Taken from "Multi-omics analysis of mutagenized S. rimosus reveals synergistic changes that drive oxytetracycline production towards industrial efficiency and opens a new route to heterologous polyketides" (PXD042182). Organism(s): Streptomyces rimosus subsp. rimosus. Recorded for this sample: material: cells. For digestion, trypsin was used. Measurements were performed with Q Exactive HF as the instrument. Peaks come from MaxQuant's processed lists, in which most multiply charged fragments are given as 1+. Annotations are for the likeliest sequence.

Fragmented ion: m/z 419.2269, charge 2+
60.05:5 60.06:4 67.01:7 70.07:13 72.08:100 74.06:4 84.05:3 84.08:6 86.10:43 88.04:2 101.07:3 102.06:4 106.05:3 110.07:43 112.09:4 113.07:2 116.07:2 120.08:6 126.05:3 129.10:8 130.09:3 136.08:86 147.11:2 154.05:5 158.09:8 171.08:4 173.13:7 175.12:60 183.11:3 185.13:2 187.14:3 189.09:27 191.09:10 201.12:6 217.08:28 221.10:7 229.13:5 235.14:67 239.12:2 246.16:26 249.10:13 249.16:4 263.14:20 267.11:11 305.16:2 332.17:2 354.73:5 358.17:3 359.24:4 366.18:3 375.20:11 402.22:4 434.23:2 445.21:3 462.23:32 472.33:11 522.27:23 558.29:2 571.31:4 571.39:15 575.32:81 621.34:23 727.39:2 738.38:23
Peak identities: 60.05 = Imm-S, 72.08 = Imm-V, 84.05 = Imm-E-H2O, 86.10 = Imm-L/I, 102.06 = Imm-E, 112.09 = Imm-R-NH3, 136.08 = Imm-Y, 158.09 = y1-NH3, 173.13 = int. LS-CO, 175.12 = y1, 183.11 = int. LS-H2O, 189.09 = int. SE-CO, 201.12 = int. LS, 217.08 = int. SE, 229.13 = y2-NH3, 235.14 = a2, 246.16 = y2, 263.14 = b2, 358.17 = y3-NH3, 375.20 = y3, 445.21 = y4-NH3, 462.23 = y4, 558.29 = y5-NH3, 575.32 = y5, 738.38 = y6
Candidate peptides: {"VYLSEAR": 0.99}
Modifications: none; Elemental formula: C37H60N10O12; Theoretical neutral mass: 836.4392 Da; Precursor mass error: +0.0 ppm; Cleavages seen: 6 of 6; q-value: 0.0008; From protein: Xaa-Pro aminopeptidase (pepPI, A0ABY3Z1R9); Residues: 210-216; Taxon: Streptomyces rimosus; Observed mass: 836.439 Da; Order not fixed by the main ion series: none